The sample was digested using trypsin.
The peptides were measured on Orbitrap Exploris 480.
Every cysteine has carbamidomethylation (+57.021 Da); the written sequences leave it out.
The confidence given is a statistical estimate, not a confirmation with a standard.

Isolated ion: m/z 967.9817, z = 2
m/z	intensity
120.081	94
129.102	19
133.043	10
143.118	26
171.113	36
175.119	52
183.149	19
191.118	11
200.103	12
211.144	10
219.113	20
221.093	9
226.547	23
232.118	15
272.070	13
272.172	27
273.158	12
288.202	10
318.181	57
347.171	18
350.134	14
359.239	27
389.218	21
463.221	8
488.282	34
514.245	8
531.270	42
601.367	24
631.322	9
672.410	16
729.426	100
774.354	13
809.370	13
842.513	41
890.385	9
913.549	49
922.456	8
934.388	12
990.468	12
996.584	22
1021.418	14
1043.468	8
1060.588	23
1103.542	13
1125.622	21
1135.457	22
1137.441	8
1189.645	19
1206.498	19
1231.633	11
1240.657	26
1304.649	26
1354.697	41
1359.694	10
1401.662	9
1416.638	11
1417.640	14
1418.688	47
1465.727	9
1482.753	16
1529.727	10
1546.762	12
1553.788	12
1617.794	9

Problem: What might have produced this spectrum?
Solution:
1) AVFAQNDEM[Oxidation]ALGAIEAIR (firm)

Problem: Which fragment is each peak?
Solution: 175.12 -> y1 +R, 288.20 -> y2 +I, 359.24 -> y3 +A, 488.28 -> y4 +E, 601.37 -> y5 +I, 672.41 -> y6 +A, 729.43 -> y7 +G, 842.51 -> y8 +L, 913.55 -> y9 +A, 1060.59 -> y10 +M[Oxidation], 1304.65 -> y12 +DE, 1418.69 -> y13 +N, 1546.76 -> y14 +Q, 1617.79 -> y15 +A, 171.11 -> b2 +AV, 318.18 -> b3 +F, 389.22 -> b4 +A, 631.32 -> b6 +QN, 996.58 -> y10-CH4SO, 1125.62 -> y11-CH4SO, 1240.66 -> y12-CH4SO, 1354.70 -> y13-CH4SO, 1401.66 -> y13-NH3, 1482.75 -> y14-CH4SO, 1529.73 -> y14-NH3, 1553.79 -> y15-CH4SO, 143.12 -> a2, 191.12 -> int. FA-CO, 200.10 -> int. AQ, 219.11 -> int. FA, 347.17 -> int. FAQ, 120.08 -> imm F

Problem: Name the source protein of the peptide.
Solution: Monosaccharide ABC transporter substrate-binding protein, CUT2 family (Ferpe_0154, H9U9W4), residues 204 to 221.

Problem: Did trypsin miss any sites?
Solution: None present.